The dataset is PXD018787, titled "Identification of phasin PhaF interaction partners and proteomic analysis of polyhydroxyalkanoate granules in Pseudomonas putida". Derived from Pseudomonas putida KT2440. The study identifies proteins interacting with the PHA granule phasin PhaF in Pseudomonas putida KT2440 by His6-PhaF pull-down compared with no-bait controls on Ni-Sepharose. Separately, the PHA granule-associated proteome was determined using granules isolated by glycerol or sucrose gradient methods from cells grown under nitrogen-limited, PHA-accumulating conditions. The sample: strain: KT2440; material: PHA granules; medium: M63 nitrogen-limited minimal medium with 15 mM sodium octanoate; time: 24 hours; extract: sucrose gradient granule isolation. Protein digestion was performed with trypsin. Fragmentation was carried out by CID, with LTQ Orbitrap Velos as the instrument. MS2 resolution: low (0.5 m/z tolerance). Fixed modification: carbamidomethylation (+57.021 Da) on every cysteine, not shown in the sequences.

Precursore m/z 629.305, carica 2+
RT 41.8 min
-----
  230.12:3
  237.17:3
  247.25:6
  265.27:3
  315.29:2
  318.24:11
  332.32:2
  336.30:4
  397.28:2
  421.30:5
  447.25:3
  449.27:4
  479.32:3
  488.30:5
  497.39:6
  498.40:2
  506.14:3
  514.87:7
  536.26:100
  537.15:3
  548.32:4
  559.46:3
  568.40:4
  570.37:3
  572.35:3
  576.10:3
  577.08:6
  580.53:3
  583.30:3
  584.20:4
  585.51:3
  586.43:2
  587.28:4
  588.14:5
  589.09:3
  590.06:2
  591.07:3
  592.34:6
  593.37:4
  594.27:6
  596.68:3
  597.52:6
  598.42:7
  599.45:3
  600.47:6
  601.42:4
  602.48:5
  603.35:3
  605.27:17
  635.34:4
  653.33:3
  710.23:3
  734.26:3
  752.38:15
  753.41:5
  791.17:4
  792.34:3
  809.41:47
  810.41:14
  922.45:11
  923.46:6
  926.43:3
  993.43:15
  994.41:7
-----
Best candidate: YTALGFGTDQGK
Confidence: secure, 99%
Molecular formula: C56H84N14O19 | Monoisotopic mass: 1256.6037 Da | Intensity explained: 41% | Bond coverage: 8 of 11 | Protein: Sarcosine oxidase subunit alpha (soxA, Q88R09) | Position in protein: 553-564 | Protein's organism: Pseudomonas putida | Stretches of unproven order: Y1-T2, Q10-K12
Fragment matches:
332.32,y3 +QGK
447.25,y4 +D
548.32,y5 +T
605.27,y6 +G
752.38,y7 +F
809.41,y8 +G
922.45,y9 +L
993.43,y10 +A
449.27,b4
653.33,b6 +GF
926.43,b9 +GTD
587.28,y6-H2O
318.24,b3-H2O
635.34,b6-H2O
237.17,a2
421.30,a4
753.41,y7 isotope
810.41,y8 isotope
923.46,y9 isotope
994.41,y10 isotope